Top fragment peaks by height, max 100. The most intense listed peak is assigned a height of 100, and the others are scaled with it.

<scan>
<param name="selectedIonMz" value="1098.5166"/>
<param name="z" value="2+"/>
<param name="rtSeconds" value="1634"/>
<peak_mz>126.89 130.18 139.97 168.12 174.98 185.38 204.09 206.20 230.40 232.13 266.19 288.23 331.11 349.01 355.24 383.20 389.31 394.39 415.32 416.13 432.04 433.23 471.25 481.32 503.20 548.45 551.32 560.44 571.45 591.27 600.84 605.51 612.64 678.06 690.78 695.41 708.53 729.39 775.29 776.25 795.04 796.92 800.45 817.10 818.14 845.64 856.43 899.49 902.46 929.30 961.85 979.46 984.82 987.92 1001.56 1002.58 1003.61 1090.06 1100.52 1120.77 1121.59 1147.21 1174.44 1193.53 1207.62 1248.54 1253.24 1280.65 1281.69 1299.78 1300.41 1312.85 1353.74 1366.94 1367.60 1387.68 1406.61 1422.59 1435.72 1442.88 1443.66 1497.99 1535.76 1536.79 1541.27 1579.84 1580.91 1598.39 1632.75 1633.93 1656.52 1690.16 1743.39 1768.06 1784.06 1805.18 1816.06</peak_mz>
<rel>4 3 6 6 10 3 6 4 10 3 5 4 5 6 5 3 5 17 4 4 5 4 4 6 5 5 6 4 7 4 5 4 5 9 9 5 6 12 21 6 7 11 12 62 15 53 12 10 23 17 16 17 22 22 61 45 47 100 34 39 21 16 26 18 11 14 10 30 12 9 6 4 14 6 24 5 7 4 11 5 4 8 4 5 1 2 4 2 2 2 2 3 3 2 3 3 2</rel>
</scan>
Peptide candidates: {"SAAYNGPPASPSHETGAFAHAR": "firm, 99%"}
Elemental formula: C95H138N30O31; Monoisotopic mass: 2195.0144 Da; Matched intensity: 25%; Bonds covered: 11 of 21; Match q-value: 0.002; Species: Mus musculus
Peak labels: y1 = 174.98, b3 = 230.40, y3 = 383.20, y7 = 729.39, y16++ = 817.10, y17++ = 845.64, b10-NH3 = 899.49, y18++ = 902.46, b12 = 1100.52, y12 = 1280.65, y12 isotope = 1281.69, y13 = 1367.60, y15 = 1535.76, y15 isotope = 1536.79, y16 = 1632.75, y16 isotope = 1633.93

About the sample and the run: Sample species: Mus musculus. The sample: strain: Swiss; material: brain synaptic membrane fraction; time: postnatal day 15. Proteolysis was carried out with trypsin. Tandem mass spectra were obtained on Orbitrap Fusion by means of HCD fragmentation. Fragments were measured at unit resolution, so match them within 0.5 m/z.